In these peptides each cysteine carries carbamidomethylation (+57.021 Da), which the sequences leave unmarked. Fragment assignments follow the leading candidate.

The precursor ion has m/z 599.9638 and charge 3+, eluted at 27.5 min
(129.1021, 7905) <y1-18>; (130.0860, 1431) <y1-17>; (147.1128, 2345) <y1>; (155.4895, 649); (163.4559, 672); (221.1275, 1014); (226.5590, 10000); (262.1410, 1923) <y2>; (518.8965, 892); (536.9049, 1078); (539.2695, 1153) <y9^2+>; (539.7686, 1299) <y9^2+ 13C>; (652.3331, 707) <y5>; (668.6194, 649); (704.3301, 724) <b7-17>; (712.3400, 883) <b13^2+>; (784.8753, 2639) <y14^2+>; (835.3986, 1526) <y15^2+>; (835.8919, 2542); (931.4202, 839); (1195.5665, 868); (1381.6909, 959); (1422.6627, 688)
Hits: {"KTFGTADGRPDYNLDK": "90%"}
Modifications: none; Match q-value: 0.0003; Protein: ABC-type dipeptide transport system, periplasmic component (Ferpe_0409, H9UAK6); Taxon: Fervidobacterium pennivorans; Order taken from the database: F3-D7, G8-D11, Y12-N13

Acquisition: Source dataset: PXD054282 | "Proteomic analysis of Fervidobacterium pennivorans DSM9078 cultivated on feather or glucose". In terms of species, the sample is from Fervidobacterium pennivorans DSM 9078. Sample details: strain: DSM 9078; genome: CP003260. The digesting enzyme was trypsin. Instrument for these spectra: Orbitrap Exploris 480.